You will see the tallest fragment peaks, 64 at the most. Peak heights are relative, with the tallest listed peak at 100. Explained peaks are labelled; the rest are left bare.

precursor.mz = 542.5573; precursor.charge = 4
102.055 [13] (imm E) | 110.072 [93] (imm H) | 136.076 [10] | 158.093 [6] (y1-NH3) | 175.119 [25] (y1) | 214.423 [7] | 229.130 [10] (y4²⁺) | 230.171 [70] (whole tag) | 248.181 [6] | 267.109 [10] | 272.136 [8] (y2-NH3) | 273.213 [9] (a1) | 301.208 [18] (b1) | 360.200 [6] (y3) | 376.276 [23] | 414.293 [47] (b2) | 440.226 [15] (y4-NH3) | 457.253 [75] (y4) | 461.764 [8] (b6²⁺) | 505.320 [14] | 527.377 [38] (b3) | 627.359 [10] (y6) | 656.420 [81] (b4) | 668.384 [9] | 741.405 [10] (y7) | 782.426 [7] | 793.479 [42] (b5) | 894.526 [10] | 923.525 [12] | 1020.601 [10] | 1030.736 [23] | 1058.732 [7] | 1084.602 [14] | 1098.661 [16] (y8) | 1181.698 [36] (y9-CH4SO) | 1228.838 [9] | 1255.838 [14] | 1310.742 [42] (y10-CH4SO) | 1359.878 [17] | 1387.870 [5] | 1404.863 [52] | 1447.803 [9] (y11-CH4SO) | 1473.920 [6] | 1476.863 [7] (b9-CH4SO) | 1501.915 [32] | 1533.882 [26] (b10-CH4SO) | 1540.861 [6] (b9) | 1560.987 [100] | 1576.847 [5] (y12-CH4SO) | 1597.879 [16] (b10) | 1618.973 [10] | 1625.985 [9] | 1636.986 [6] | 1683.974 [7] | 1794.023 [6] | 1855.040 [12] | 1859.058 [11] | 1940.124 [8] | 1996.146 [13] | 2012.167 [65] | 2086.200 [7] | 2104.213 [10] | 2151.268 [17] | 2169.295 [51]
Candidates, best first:
1. [TMT6plex]-ALIEHEM[Oxidation]K[TMT6plex]NGIPANR [secure, 99%]
Modifications: a TMT 6/10/11-plex tag on the N-terminus, oxidation on M7 and a TMT 6/10/11-plex tag on K8
Monoisotopic mass: 2166.1985 Da
Share of listed intensity explained: 54%
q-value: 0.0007
Order not fixed by the main ion series: A13-N14

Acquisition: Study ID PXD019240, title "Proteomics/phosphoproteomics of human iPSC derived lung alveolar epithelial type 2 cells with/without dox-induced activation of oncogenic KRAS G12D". Source species: Homo sapiens. Sample details: strain: iPSC line with NKX2-1 GFP and SFTPC tdTomato reporters; material: iPSC-derived alveolar epithelial type 2 cells; genotype: doxycycline-inducible KRAS G12D in AAVS1; extract: whole proteome; tmt mix: doxycycline vs vehicle. Digestion was done with trypsin. Data were collected on Q Exactive HF-X. The peak lists were processed by MaxQuant, which moves fragments of known charge to their 1+ m/z.